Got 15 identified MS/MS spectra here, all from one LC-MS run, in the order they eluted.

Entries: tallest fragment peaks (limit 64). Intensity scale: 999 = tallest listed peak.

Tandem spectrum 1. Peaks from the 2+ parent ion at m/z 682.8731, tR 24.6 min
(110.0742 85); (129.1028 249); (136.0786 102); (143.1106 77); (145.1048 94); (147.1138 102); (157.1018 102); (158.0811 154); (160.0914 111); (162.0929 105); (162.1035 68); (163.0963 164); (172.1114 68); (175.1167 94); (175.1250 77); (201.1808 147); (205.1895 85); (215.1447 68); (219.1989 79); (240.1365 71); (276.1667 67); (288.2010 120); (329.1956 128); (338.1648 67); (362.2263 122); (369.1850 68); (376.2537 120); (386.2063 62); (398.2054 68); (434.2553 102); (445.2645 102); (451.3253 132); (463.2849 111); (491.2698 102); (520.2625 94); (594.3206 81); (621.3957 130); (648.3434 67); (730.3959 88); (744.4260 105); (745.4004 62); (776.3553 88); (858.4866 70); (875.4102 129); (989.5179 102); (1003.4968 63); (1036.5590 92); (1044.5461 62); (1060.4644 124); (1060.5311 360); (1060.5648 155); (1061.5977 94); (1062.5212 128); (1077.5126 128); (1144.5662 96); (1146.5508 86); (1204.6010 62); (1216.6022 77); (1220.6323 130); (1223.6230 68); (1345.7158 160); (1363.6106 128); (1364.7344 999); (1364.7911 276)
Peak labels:
| m/z | ion |
|---|---|
| 175.1167 | y1 |
| 329.1956 | y3 |
| 376.2537 | b1 |
| 445.2645 | b2-H2O |
| 463.2849 | b2 |
| 989.5179 | y9 |
| 1036.5590 | b7 |
Interpretation: (itraq8)-ASLESFPPGR - highly likely, 90%
Chemical formula: C54[13C]7H97N16[15N]O18 | Residues the ladder does not order: L3-P7, P8-G9

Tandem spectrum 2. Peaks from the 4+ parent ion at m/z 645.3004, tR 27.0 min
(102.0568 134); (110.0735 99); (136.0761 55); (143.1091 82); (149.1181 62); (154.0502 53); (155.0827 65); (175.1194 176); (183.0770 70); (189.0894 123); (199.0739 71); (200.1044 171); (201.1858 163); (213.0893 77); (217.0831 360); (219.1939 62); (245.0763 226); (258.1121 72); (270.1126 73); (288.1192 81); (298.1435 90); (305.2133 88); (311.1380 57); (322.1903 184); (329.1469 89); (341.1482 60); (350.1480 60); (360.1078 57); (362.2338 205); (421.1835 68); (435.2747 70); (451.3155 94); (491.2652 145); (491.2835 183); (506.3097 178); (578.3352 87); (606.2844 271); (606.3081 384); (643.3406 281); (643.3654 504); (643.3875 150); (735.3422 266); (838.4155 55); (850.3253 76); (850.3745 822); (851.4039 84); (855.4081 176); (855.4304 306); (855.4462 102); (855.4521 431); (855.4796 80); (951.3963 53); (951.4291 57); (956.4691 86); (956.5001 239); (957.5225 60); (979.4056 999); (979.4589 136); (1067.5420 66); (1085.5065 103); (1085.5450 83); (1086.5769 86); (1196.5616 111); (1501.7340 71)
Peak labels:
| m/z | ion |
|---|---|
| 102.0568 | imm E |
| 110.0735 | imm H |
| 175.1194 | y1 |
| 189.0894 | internal SE-CO |
| 199.0739 | internal SE-H2O |
| 200.1044 | internal AQ |
| 213.0893 | internal PD |
| 217.0831 | internal SE |
| 245.0763 | internal ED |
| 288.1192 | internal SEA |
| 305.2133 | intact tag |
| 311.1380 | internal EAQ-H2O |
| 322.1903 | y2 |
| 329.1469 | internal EAQ |
| 350.1480 | internal PDH |
| 362.2338 | b1 |
| 421.1835 | internal PDHA |
| 435.2747 | y3 |
| 491.2835 | b2 |
| 506.3097 | y4 |
| 606.3081 | b3 |
| 643.3654 | y5 |
| 735.3422 | b4 |
| 838.4155 | y7-NH3 |
| 850.3745 | b5 |
| 855.4462 | y7 |
| 951.4291 | a6 |
| 956.5001 | y8 |
| 979.4056 | b6 |
| 1067.5420 | y9-H2O |
| 1085.5450 | y9 |
| 1196.5616 | y10-NH3 |
Interpretation: (itraq8)-GEDEDEVSEAQETPDHAIFR - almost certain, 99%
Chemical formula: C101[13C]7H164N29[15N]O43 | Residues the ladder does not order: V7-Q11, P14-D15

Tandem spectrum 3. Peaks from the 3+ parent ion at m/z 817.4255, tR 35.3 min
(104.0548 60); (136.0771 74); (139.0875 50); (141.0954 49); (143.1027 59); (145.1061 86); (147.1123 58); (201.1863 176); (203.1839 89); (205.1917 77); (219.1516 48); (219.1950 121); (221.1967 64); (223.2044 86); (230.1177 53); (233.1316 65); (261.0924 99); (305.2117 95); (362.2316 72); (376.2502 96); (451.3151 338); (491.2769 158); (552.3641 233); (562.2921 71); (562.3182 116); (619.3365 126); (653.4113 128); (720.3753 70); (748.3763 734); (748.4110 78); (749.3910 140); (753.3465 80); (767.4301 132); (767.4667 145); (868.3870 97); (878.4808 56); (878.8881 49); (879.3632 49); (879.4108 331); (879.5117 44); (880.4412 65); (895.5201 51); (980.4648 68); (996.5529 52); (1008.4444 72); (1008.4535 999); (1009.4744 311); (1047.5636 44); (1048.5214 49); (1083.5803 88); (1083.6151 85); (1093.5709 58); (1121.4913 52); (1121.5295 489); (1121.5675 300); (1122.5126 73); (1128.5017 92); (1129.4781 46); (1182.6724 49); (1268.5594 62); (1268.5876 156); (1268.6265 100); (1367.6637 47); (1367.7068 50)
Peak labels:
| m/z | ion |
|---|---|
| 104.0548 | imm M |
| 305.2117 | intact tag |
| 362.2316 | b1 |
| 451.3151 | y1 |
| 491.2769 | b2 |
| 552.3641 | y2 |
| 562.3182 | b3 |
| 619.3365 | b4 |
| 653.4113 | y3 |
| 720.3753 | a5 |
| 748.3763 | b5 |
| 767.4667 | y4 |
| 878.4808 | y5-NH3 |
| 879.4108 | b6 |
| 895.5201 | y5 |
| 980.4648 | a7 |
| 996.5529 | y6 |
| 1008.4535 | b7 |
| 1083.5803 | y7 |
| 1121.5295 | b8 |
| 1182.6724 | y8 |
| 1268.6265 | b9 |
| 1367.6637 | b10 |
Interpretation: (itraq8)-GEAGEMELFVSTQNTTK(itraq8) - almost certain, 99%
Chemical formula: C91[13C]14H172N26[15N]2O36S | Residues the ladder does not order: none

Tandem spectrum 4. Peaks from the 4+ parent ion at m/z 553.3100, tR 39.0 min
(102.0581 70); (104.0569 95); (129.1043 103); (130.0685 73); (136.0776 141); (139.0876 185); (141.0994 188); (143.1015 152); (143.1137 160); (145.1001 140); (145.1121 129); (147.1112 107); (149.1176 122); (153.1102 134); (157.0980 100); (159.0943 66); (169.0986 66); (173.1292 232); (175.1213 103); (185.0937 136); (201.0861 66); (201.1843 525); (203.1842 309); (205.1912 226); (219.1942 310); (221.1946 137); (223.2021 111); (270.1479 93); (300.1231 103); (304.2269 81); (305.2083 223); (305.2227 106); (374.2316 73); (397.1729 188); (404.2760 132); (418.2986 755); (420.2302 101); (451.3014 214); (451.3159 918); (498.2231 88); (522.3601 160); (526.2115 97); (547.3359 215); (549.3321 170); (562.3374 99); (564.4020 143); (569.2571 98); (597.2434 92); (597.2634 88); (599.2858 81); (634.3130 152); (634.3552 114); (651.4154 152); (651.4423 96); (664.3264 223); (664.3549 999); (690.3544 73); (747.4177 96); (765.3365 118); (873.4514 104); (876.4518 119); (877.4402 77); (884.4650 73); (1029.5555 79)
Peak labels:
| m/z | ion |
|---|---|
| 397.1729 | internal DPPS |
| 418.2986 | b1 |
| 451.3159 | y1 |
| 526.2115 | internal PPSDE |
| 549.3321 | b2 |
| 564.4020 | y2 |
| 651.4423 | y3 |
| 664.3549 | b3 |
Interpretation: (itraq8)-LMDPPSDEAVSLSIK(itraq8) - highly likely, 90%
Chemical formula: C83[13C]14H164N22[15N]2O31S | Residues the ladder does not order: P4-L12

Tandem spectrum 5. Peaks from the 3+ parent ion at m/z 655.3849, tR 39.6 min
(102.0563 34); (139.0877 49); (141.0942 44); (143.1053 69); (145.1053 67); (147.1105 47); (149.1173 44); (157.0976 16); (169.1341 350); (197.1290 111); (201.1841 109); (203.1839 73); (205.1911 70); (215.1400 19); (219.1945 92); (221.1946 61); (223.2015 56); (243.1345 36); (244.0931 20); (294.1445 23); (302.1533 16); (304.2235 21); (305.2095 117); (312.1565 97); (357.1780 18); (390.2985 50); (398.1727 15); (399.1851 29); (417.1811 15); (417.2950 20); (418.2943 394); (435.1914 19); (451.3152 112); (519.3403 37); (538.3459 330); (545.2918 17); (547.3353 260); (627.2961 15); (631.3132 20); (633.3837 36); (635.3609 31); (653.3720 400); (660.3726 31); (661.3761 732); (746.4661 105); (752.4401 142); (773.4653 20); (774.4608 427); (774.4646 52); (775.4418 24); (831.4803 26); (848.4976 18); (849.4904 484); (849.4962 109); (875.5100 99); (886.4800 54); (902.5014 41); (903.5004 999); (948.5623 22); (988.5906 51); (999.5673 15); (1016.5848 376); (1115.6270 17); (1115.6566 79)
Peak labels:
| m/z | ion |
|---|---|
| 169.1341 | internal VP-CO |
| 197.1290 | internal VP |
| 243.1345 | internal LE |
| 244.0931 | internal EN |
| 305.2095 | intact tag |
| 390.2985 | a1 |
| 399.1851 | internal PVDS |
| 418.2943 | b1 |
| 451.3152 | y1 |
| 519.3403 | a2 |
| 538.3459 | y2 |
| 547.3353 | b2 |
| 633.3837 | a3 |
| 635.3609 | y3-H2O |
| 653.3720 | y3 |
| 661.3761 | b3 |
| 746.4661 | a4 |
| 752.4401 | y4 |
| 774.4646 | b4 |
| 831.4803 | y5-H2O |
| 849.4962 | y5 |
| 875.5100 | a5 |
| 886.4800 | b5-NH3 |
| 903.5004 | b5 |
| 948.5623 | y6 |
| 988.5906 | a6 |
| 999.5673 | b6-NH3 |
| 1016.5848 | b6 |
| 1115.6566 | b7 |
Interpretation: (itraq8)-IENLELVPVDSK(itraq8) - almost certain, 99%
Chemical formula: C74[13C]14H150N20[15N]2O27 | Residues the ladder does not order: none

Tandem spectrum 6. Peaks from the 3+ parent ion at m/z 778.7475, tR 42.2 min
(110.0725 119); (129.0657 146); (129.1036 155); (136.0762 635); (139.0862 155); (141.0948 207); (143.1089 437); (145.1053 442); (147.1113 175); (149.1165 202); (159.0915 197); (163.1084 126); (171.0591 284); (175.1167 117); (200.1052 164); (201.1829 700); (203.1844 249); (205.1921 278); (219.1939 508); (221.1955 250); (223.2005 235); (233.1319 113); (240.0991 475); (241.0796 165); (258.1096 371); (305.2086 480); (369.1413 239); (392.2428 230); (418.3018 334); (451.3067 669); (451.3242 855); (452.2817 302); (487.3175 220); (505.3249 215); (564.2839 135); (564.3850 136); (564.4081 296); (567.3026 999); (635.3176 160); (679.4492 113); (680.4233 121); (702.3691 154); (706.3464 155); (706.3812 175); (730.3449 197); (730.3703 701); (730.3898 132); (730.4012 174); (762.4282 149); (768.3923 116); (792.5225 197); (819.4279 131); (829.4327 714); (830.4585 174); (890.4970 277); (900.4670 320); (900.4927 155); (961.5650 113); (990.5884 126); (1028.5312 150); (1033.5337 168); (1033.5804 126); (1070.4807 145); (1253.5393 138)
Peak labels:
| m/z | ion |
|---|---|
| 136.0762 | imm Y |
| 451.3242 | y1 |
| 452.2817 | b1 |
| 564.4081 | y2 |
| 567.3026 | b2 |
| 702.3691 | a3 |
| 730.3703 | b3 |
| 792.5225 | y4 |
| 829.4327 | b4 |
| 900.4670 | b5 |
| 1028.5312 | b6 |
Interpretation: (itraq8)-FDYVAQQEQELDIK(itraq8) - almost certain, 99%
Chemical formula: C91[13C]14H164N24[15N]2O33 | Residues the ladder does not order: Q7-E10, L11-D12

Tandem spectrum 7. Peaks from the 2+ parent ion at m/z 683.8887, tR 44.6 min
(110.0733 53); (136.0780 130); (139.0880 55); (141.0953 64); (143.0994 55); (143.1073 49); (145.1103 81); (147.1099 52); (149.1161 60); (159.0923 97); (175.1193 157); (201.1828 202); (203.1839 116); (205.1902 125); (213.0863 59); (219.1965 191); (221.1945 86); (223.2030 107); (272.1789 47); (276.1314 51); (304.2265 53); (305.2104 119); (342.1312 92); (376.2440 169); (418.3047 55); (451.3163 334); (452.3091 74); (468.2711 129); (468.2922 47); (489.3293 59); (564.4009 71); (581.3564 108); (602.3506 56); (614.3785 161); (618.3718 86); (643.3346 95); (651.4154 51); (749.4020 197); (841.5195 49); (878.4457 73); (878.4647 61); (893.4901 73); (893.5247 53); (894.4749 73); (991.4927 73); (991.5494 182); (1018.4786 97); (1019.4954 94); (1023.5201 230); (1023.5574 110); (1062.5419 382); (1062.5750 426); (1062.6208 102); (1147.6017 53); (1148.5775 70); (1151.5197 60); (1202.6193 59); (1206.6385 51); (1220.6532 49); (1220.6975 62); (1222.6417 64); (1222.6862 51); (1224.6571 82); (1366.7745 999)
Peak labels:
| m/z | ion |
|---|---|
| 159.0923 | imm W |
| 175.1193 | y1 |
| 305.2104 | intact tag |
| 376.2440 | b1 |
| 489.3293 | b2 |
| 602.3506 | y4 |
| 618.3718 | b3 |
| 749.4020 | y5 |
| 878.4457 | y6 |
| 893.4901 | b5 |
| 991.5494 | y7 |
| 1062.5419 | b6-NH3 |
| 1366.7745 | parent |
Interpretation: (itraq8)-ALEFQWLR - almost certain, 99%
Chemical formula: C58[13C]7H99N16[15N]O15 | Residues the ladder does not order: W6-L7

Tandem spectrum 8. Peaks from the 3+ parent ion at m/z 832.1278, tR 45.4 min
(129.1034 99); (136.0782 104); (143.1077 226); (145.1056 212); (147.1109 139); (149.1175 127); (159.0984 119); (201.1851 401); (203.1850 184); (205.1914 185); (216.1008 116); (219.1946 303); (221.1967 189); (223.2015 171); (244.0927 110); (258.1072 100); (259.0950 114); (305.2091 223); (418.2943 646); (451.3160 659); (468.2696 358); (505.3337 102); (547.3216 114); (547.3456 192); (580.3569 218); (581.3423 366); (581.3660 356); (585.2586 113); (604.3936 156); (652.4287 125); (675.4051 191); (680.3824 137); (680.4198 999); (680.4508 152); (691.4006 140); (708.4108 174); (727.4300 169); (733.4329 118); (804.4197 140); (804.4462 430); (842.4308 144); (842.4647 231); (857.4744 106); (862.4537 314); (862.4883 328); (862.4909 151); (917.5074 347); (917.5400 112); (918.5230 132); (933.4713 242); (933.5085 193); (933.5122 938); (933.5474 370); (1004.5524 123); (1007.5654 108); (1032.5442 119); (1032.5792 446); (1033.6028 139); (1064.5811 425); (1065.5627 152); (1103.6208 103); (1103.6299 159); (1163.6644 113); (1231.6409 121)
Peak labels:
| m/z | ion |
|---|---|
| 244.0927 | internal GGE |
| 305.2091 | intact tag |
| 418.2943 | b1 |
| 451.3160 | y1 |
| 505.3337 | b2 |
| 580.3569 | y2 |
| 604.3936 | b3 |
| 708.4108 | y3 |
| 733.4329 | b4 |
| 862.4883 | b5 |
| 933.5122 | b6 |
| 1007.5654 | y6 |
| 1032.5792 | b7 |
| 1064.5811 | y7 |
| 1103.6208 | b8 |
| 1163.6644 | y8 |
Interpretation: (itraq8)-LSVEEAVAAGVVGGEIQEK(itraq8) isolated at M+1 - highly likely, 90%
Chemical formula: C95[13C]14H185N27[15N]2O36 | Residues the ladder does not order: A9-V11, G14-I16

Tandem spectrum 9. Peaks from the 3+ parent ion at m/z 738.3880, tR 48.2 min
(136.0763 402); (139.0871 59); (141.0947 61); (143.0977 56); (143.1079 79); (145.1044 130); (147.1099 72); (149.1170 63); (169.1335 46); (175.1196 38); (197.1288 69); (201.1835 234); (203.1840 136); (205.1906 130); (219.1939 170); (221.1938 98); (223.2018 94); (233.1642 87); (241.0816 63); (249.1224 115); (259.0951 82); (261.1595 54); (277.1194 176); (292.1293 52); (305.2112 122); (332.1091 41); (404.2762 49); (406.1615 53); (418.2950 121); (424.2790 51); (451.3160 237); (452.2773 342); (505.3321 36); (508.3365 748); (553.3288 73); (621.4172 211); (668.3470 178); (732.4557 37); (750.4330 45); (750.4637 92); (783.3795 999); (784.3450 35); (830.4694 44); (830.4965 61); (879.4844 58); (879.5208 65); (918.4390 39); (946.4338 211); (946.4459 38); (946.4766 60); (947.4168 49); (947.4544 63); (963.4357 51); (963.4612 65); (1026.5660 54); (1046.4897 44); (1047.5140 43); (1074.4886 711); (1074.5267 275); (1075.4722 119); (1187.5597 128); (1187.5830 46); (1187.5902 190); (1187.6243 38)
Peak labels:
| m/z | ion |
|---|---|
| 136.0763 | imm Y |
| 233.1642 | internal LF-CO |
| 249.1224 | internal FE-CO |
| 261.1595 | internal LF |
| 277.1194 | internal FE |
| 292.1293 | internal YQ |
| 305.2112 | intact tag |
| 332.1091 | internal TDD |
| 406.1615 | internal FEE |
| 424.2790 | a1 |
| 451.3160 | y1 |
| 452.2773 | b1 |
| 508.3365 | y2 |
| 553.3288 | b2 |
| 621.4172 | y3 |
| 668.3470 | b3 |
| 732.4557 | y4-H2O |
| 750.4637 | y4 |
| 783.3795 | b4 |
| 879.5208 | y5 |
| 946.4459 | b5 |
| 1026.5660 | y6 |
| 1074.4886 | b6 |
| 1187.5902 | b7 |
Interpretation: (itraq8)-FTDDYQLFEELGK(itraq8) - almost certain, 99%
Chemical formula: C88[13C]14H153N21[15N]2O31 | Residues the ladder does not order: none

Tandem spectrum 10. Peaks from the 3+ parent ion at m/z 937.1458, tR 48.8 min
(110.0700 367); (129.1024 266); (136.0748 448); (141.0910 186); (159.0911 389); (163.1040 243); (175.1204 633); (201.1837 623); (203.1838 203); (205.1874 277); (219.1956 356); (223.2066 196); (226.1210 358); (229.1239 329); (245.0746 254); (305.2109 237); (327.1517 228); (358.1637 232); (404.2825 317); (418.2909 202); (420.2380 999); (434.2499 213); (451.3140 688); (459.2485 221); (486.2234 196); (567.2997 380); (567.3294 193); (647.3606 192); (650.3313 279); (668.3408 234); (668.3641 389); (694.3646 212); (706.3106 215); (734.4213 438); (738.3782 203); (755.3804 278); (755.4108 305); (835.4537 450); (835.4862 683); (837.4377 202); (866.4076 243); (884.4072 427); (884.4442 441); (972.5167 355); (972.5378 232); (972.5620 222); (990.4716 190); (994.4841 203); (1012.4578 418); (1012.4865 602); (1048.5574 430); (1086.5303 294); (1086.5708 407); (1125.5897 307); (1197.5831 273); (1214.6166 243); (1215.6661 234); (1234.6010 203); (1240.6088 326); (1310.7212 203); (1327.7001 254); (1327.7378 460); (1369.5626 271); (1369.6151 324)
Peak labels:
| m/z | ion |
|---|---|
| 110.0700 | imm H |
| 175.1204 | y1 |
| 305.2109 | intact tag |
| 420.2380 | b1 |
| 567.2997 | b2 |
| 668.3641 | b3 |
| 734.4213 | y6 |
| 755.3804 | b4 |
| 835.4537 | y7 |
| 866.4076 | b5-H2O |
| 884.4442 | b5 |
| 972.5167 | y8 |
| 994.4841 | b6-H2O |
| 1012.4865 | b6 |
| 1086.5708 | y9 |
| 1125.5897 | b7 |
| 1197.5831 | y10-NH3 |
| 1214.6166 | y10 |
| 1240.6088 | b8 |
| 1327.7001 | y11 |
| 1369.6151 | b9 |
Interpretation: (itraq8)-DFTSEQIDEILQNHTEIVFAR - almost certain, 99%
Chemical formula: C117[13C]7H193N32[15N]O41 | Residues the ladder does not order: E16-A20

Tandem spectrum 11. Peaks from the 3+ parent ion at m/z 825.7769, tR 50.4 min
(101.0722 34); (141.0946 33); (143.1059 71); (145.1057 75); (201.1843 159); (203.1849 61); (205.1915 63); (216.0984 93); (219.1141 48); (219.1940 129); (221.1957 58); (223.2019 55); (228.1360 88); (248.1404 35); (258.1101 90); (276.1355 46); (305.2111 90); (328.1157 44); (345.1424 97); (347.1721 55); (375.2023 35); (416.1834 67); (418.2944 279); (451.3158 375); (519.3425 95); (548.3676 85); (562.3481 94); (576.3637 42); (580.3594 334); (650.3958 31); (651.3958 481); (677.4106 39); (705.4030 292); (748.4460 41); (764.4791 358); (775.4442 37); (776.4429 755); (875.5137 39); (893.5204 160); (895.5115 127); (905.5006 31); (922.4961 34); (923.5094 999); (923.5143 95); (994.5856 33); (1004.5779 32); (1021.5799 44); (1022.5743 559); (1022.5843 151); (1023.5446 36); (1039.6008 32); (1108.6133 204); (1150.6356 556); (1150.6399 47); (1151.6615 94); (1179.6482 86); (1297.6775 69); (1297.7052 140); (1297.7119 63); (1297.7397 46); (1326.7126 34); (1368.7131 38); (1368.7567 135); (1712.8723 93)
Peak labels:
| m/z | ion |
|---|---|
| 305.2111 | intact tag |
| 451.3158 | y1 |
| 519.3425 | b2 |
| 548.3676 | y2 |
| 677.4106 | y3 |
| 905.5006 | b6-H2O |
| 923.5143 | b6 |
Interpretation: (itraq8)-TLVSSMIDNFEVASEPK(itraq8) - highly likely, 85%
Chemical formula: C95[13C]14H179N25[15N]2O35S | Residues the ladder does not order: T1-L2, V3-M6, I7-S14

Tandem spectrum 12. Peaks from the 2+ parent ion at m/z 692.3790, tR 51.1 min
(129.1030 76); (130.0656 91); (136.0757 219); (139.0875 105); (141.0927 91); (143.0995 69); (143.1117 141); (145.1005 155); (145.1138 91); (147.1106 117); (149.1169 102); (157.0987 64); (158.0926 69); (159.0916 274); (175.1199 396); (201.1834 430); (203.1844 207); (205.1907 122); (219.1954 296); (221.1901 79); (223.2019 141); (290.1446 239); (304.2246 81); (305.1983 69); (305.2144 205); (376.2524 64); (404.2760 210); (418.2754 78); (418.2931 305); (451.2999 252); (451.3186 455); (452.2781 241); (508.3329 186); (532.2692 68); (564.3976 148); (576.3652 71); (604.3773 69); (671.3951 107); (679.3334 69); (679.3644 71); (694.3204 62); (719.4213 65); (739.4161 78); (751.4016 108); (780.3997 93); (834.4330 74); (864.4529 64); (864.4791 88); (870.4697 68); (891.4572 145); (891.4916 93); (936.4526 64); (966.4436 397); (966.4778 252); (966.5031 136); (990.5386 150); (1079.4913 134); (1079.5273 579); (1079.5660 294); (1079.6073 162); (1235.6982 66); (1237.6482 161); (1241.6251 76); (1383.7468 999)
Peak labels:
| m/z | ion |
|---|---|
| 158.0926 | y1-NH3 |
| 159.0916 | imm W |
| 175.1199 | y1 |
| 290.1446 | y2 |
| 305.2144 | intact tag |
| 418.2931 | b1 |
| 532.2692 | y4 |
| 604.3773 | b2 |
| 679.3334 | y5 |
| 780.3997 | y6 |
| 966.4778 | y7 |
| 1383.7468 | parent |
Interpretation: (itraq8)-LWTFLEDR - almost certain, 99%
Chemical formula: C58[13C]7H98N15[15N]O17 | Residues the ladder does not order: L5-E6

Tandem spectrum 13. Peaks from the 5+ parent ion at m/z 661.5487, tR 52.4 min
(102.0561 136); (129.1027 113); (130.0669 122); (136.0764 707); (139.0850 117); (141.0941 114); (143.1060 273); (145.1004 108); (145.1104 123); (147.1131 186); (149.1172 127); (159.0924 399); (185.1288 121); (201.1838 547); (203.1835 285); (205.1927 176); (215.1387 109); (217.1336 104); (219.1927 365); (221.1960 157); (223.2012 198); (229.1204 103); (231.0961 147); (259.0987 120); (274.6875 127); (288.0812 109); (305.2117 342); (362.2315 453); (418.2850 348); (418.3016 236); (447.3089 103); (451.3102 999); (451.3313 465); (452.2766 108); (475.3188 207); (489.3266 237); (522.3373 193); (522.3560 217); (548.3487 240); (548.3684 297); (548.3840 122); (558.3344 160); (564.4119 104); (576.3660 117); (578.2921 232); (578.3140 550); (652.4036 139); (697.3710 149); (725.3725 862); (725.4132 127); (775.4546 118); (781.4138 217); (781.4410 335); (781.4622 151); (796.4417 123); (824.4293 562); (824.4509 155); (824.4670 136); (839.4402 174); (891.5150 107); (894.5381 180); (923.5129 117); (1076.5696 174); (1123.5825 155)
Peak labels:
| m/z | ion |
|---|---|
| 102.0561 | imm E |
| 288.0812 | internal GDD |
| 305.2117 | intact tag |
| 451.3102 | y1 |
| 522.3560 | y2 |
| 578.3140 | b3 |
| 697.3710 | y11-NH3^2+ |
| 725.3725 | b4 |
| 824.4509 | b5 |
| 891.5150 | y6 |
| 923.5129 | b6 |
| 1123.5825 | b8 |
Interpretation: (itraq8)-SADFVVEAIGDDVGTLGFSVEGPSQAK(itraq8) - highly likely, 90%
Chemical formula: C132[13C]14H231N35[15N]2O49 | Residues the ladder does not order: S1-D3, E7-A8, I9-E21, G22-Q25

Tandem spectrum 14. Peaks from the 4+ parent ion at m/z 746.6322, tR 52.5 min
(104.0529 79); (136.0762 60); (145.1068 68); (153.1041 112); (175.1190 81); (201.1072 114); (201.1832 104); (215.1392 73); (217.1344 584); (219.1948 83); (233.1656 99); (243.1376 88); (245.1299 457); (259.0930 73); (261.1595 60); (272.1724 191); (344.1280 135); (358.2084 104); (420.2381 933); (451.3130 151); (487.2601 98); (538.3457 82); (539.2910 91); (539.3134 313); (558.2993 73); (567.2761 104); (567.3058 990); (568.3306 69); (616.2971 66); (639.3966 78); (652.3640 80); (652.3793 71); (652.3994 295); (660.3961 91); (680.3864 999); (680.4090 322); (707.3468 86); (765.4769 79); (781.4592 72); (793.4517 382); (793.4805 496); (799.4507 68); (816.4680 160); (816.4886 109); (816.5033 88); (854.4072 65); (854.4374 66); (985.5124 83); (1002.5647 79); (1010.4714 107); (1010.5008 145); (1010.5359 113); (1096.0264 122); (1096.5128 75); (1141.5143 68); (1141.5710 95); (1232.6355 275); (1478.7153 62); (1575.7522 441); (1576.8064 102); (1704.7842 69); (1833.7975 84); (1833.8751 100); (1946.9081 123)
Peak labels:
| m/z | ion |
|---|---|
| 104.0529 | imm M |
| 175.1190 | y1 |
| 217.1344 | internal PF-CO |
| 233.1656 | internal FL-CO |
| 245.1299 | internal PF |
| 259.0930 | internal EE |
| 261.1595 | internal FL |
| 272.1724 | y2 |
| 344.1280 | internal PMD |
| 420.2381 | b1 |
| 539.3134 | a2 |
| 567.3058 | b2 |
| 616.2971 | internal PFLEE |
| 652.3994 | a3 |
| 680.3864 | b3 |
| 765.4769 | a4 |
| 793.4805 | b4 |
| 799.4507 | y6-NH3 |
| 816.4886 | y6 |
| 985.5124 | y8-NH3 |
| 1002.5647 | y8 |
| 1096.0264 | y18^2+ |
| 1232.6355 | y10 |
| 1478.7153 | y12 |
| 1575.7522 | y13 |
| 1704.7842 | y14 |
| 1833.8751 | y15 |
| 1946.9081 | y16 |
Interpretation: (itraq8)-DFLLPFLEEPMDTEADLQFRPR - almost certain, 99%
Chemical formula: C129[13C]7H207N32[15N]O40S | Residues the ladder does not order: P5-F6, M11-D12, T13-E14, A15-D16, L17-R20

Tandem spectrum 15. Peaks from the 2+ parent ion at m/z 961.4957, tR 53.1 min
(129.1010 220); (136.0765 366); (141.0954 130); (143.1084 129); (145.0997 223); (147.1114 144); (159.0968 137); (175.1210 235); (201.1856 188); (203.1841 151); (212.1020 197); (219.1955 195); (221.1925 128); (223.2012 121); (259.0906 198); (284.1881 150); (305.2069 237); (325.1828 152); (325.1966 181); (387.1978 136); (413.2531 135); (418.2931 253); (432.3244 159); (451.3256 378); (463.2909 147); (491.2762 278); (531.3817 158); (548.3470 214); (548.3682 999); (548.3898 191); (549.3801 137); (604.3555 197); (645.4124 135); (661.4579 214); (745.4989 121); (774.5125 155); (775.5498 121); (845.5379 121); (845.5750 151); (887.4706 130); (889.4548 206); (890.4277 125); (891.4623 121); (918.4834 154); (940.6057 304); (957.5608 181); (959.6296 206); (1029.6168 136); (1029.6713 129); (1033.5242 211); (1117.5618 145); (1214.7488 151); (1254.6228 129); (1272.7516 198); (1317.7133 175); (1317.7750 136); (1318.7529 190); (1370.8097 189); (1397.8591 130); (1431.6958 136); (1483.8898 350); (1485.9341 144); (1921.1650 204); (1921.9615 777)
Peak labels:
| m/z | ion |
|---|---|
| 136.0765 | imm Y |
| 175.1210 | y1 |
| 463.2909 | a1 |
| 889.4548 | y7 |
| 1033.5242 | b5 |
| 1117.5618 | y9 |
| 1431.6958 | y11 |
Interpretation: (itraq8)-WQWIDGAFYLYR - highly likely, 90%
Chemical formula: C88[13C]7H128N21[15N]O21 | Residues the ladder does not order: Q2-W3, I4-D5, G6-Y11

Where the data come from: Organism(s): Felis catus. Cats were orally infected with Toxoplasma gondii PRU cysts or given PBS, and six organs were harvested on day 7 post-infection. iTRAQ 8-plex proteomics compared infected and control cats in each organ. Sample conditions: time: 7 days post-infection. The digest was prepared with trypsin. Run on TripleTOF 5600.